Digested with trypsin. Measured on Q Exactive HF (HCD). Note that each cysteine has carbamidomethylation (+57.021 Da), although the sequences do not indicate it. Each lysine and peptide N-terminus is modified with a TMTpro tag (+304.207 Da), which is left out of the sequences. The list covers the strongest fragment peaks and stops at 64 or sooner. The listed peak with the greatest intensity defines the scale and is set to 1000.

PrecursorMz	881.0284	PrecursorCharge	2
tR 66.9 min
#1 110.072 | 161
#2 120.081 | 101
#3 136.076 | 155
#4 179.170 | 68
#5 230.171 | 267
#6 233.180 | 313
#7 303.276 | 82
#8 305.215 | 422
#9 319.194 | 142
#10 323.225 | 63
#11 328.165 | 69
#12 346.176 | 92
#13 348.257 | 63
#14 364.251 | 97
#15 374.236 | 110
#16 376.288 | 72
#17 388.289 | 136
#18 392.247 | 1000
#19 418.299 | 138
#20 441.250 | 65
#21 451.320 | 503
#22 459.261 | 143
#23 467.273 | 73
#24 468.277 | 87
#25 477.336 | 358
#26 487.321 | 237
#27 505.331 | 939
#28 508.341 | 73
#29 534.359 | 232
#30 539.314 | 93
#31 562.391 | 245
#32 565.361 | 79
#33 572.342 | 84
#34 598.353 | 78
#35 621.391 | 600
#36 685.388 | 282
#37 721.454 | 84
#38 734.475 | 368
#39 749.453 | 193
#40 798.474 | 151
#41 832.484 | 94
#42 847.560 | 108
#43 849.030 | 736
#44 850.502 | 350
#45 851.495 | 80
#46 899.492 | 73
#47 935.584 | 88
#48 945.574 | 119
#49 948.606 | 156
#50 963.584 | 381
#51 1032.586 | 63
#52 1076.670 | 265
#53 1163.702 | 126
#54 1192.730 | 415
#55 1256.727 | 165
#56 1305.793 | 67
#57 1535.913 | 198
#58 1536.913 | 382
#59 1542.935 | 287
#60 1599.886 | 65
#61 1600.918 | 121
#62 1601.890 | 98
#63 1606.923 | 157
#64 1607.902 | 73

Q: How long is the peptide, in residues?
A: Peptide length = 10 residues.

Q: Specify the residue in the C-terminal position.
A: Residue: lysine (K).

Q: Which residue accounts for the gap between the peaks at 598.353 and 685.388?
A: The two peaks differ by 87.035; this matches serine (S), residue mass 87.032.

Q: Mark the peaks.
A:
451.320 → y1
598.353 → y2
685.388 → y3
798.474 → y4
1256.727 → y8
392.247 → b1
505.331 → b2
749.453 → b4
850.502 → b5
963.584 → b6
1076.670 → b7
1163.702 → b8
534.359 → y2-CH4SO
621.391 → y3-CH4SO
734.475 → y4-CH4SO
847.560 → y5-CH4SO
948.606 → y6-CH4SO
1192.730 → y8-CH4SO
487.321 → b2-H2O
832.484 → b5-H2O
945.574 → b6-H2O
364.251 → a1
477.336 → a2
721.454 → a4
935.584 → a6
849.030 → precursor-CH4SO++
328.165 → int PFT-H2O
346.176 → int PFT
459.261 → int LPFT
572.342 → int PFTII
120.081 → immonium F
305.215 → whole tag

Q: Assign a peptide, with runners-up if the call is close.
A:
1. SLPFTIISM[Oxidation]K [very high]

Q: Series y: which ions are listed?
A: y1, y2, y3, y4 and y8.

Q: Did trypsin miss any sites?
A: There are none.

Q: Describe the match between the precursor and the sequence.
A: The error is +1.1 ppm relative to the theoretical m/z of 881.0274.

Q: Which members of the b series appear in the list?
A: b1, b2, b4, b5, b6, b7 and b8.